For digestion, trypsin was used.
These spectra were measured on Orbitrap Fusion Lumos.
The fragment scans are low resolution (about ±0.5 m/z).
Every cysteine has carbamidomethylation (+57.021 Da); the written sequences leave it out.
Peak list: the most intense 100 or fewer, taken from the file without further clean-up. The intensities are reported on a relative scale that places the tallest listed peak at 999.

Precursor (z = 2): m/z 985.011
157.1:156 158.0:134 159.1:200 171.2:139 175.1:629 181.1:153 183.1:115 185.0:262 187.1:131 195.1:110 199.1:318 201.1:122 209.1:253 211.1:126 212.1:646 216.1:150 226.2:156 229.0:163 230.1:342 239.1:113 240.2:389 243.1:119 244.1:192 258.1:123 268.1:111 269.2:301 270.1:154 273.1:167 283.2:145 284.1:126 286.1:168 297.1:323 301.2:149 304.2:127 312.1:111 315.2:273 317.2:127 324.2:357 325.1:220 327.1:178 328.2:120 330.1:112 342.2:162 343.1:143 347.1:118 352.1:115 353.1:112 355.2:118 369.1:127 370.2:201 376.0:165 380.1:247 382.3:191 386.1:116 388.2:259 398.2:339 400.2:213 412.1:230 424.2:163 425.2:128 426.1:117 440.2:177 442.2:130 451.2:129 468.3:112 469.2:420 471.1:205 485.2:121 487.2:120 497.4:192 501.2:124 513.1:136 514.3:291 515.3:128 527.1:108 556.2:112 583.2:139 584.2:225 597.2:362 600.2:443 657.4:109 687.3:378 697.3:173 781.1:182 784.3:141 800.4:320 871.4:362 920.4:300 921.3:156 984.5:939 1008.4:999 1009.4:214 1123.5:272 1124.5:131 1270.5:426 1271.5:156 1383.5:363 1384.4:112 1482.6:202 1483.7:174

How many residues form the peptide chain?
Its length is 19 residues.

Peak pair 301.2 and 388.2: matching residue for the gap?
Peak-to-peak difference 87.0; matches serine (S), residue mass 87.0.

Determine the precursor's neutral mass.
Taking the proton mass 1.00728 off the m/z and then multiplying by 2 gives 1968.007 Da.

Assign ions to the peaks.
175.1: y1, 304.2: y2, 600.2: y5, 687.3: y6, 800.4: y7, 871.4: y8, 1008.4: y9, 1123.5: y10, 1270.5: y11, 1383.5: y12, 1482.6: y13, 230.1: b3, 301.2: b4, 388.2: b5, 487.2: b6, 157.1: y1-H2O, 286.1: y2-H2O, 485.2: y4-H2O, 583.2: y5-NH3, 212.1: b3-H2O, 283.2: b4-H2O, 370.2: b5-H2O, 469.2: b6-H2O, 273.1: a4, 1009.4: y9 iso1, 1124.5: y10 iso1, 1271.5: y11 iso1, 1384.4: y12 iso1, 1483.7: y13 iso1

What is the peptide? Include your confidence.
ATGASVVLFDHALSPAQER
Est. probability: 99%

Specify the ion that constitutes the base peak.
Ion y9 is the peak at m/z 1008.4: the last 9 residues (HALSPAQER), charge 1+.

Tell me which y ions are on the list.
y1, y2, y5, y6, y7, y8, y9, y10, y11, y12 and y13.

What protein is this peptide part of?
GTPase HflX (hflX, P25519), residues 72 to 90.

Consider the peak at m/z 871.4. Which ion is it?
m/z 871.4, ion y8, the last 8 residues (ALSPAQER), charge 1+.